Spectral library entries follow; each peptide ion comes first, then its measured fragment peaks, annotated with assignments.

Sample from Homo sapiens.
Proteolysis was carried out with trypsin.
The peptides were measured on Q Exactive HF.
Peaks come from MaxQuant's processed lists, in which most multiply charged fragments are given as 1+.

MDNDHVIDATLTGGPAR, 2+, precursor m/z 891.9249
[167.0815, 77];
[175.1187, 110] [y1];
[209.1385, 74] [internal HV-CO];
[212.1010, 58];
[213.1178, 99];
[213.1484, 176];
[213.1670, 80];
[226.1177, 61] [internal GPA];
[237.1329, 78] [internal HV];
[244.1651, 81];
[253.0907, 67];
[279.7998, 54];
[316.0613, 56];
[367.1371, 107] [internal NDH];
[454.3818, 54];
[457.2514, 92] [y5];
[585.2055, 348] [a5];
[590.1641, 50];
[613.2072, 328] [b5];
[667.2452, 64];
[671.3825, 67] [y7];
[684.2751, 140] [a6];
[686.0220, 55];
[712.2743, 215] [b6];
[827.4277, 94];
[843.4677, 424] [y9];
[947.5338, 65];
[958.4968, 389] [y10];
[959.4854, 86];
[1044.5739, 74];
[1071.5809, 999] [y11];
[1170.6538, 407] [y12];
[1171.6379, 169];
[1307.7134, 84] [y13];
[1354.7485, 54]
Probability: 99%

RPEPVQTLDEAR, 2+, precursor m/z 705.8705
[157.1084, 25] [y1-H2O];
[158.0916, 23] [y1-NH3];
[171.1123, 24];
[175.1189, 73] [y1];
[195.0889, 11];
[199.1071, 13];
[212.8508, 16];
[212.8747, 63];
[229.1291, 16] [y2-NH3];
[246.1557, 122] [y2];
[254.1611, 23] [b2];
[284.1591, 14];
[294.1809, 26];
[302.1709, 12];
[314.1336, 25];
[333.1760, 14];
[375.1985, 73] [y3];
[383.2028, 27] [b3];
[385.2085, 23];
[393.1542, 12];
[393.2498, 18];
[413.2009, 24];
[462.2175, 12];
[488.2818, 20];
[508.2742, 11];
[512.2612, 12];
[521.2663, 16];
[532.2740, 11];
[542.2584, 11];
[560.2711, 12];
[603.3186, 11] [y5];
[605.3116, 22];
[620.3152, 13];
[642.3259, 25];
[688.3582, 21];
[696.8672, 60] [prec-H2O++];
[719.3759, 11];
[777.3702, 29];
[803.4327, 36];
[805.3912, 26];
[818.4500, 12];
[892.3916, 22];
[904.4707, 80];
[921.5229, 13] [b8];
[1018.5268, 11] [b9-H2O];
[1019.5143, 21] [b9-NH3];
[1028.5375, 102] [y9];
[1036.5398, 134] [b9];
[1055.4489, 10];
[1098.5526, 46];
[1137.5953, 14] [a10];
[1157.5785, 12] [y10];
[1165.5889, 83] [b10];
[1236.6338, 21] [b11];
[1254.6375, 75] [y11];
[1351.6908, 31];
[1393.7103, 184];
[1410.7358, 999] [prec]
Probability: 99%